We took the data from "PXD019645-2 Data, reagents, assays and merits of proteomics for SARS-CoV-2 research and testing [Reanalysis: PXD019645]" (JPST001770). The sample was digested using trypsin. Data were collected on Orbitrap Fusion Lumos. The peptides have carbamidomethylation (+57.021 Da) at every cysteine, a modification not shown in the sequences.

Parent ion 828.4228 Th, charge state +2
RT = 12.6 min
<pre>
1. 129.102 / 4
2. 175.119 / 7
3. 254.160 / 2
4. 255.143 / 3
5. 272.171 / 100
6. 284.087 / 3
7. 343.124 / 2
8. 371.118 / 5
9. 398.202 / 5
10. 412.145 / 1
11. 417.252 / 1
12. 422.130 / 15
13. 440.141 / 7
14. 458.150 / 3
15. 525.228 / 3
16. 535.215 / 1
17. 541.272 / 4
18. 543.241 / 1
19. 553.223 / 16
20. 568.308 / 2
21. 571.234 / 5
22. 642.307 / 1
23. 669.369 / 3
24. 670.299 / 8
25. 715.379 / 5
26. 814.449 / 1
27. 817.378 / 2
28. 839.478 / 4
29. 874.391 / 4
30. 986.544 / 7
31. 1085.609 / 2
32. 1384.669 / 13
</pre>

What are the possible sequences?
- (pyro)-QGDSSLVFGIKPGDPR [very high, 99%]

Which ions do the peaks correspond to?
272.171 = y2, 553.223 = b6-H2O, 1384.669 = b14, 670.299 = b7, 175.119 = y1, 440.141 = b5-H2O, 986.544 = y9, 571.234 = b6, 398.202 = KPGD internal, 371.118 = b4, 541.272 = y5, 839.478 = y8, 874.391 = b9, 284.087 = b3, 669.369 = y6, 255.143 = y2-NH3, 458.150 = b5, 817.378 = b8, 343.124 = a4, 254.160 = y2-H2O, 1085.609 = y10, 543.241 = a6, 417.252 = LVFG internal, 642.307 = a7

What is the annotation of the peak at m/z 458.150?
The peak at m/z 458.150 comes from b5, that is, the first 5 residues (QGDSS), charge 1+.